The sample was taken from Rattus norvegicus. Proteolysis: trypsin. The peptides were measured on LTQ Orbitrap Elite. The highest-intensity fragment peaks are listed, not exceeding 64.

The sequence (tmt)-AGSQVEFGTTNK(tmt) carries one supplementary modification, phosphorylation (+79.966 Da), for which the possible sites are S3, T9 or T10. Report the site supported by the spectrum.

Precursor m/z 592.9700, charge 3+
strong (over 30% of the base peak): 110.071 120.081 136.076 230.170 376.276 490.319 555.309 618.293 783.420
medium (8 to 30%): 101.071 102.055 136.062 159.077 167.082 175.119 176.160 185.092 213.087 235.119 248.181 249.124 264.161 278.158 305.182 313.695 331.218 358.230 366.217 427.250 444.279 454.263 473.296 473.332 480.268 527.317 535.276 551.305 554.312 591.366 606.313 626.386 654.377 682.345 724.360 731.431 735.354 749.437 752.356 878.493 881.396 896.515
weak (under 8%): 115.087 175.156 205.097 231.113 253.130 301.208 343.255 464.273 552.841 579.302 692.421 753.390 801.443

There is a fit between y5 at 749.437, b5 at 752.356 and b6 at 881.396 and S3, and none between y5 at 749.437, b5 at 752.356 and b6 at 881.396 and T9. The fragment evidence, y3 at 591.366, y5 at 749.437 and b6 at 881.396, agrees with S3 but not with T10. Answer: S3 ((tmt)-AGS(ph)QVEFGTTNK(tmt)).

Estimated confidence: almost certain, 99%
Fragment assignments: y1 (376.276), y2 (490.319), y3 (591.366), y4 (692.421), y5 (749.437), y6 (896.515), b1 (301.208), b2 (358.230), b5 (752.356), b6 (881.396), y2-NH3 (473.296), y5-H2O (731.431), y5-H2O++ (366.217), y6-H2O (878.493), b3-H3PO4 (427.250), b4-H3PO4 (555.309), b5-H3PO4 (654.377), b6-H3PO4 (783.420), a5 (724.360), immonium Q (101.071), immonium E (102.055), immonium F (120.081), intact tag (230.170)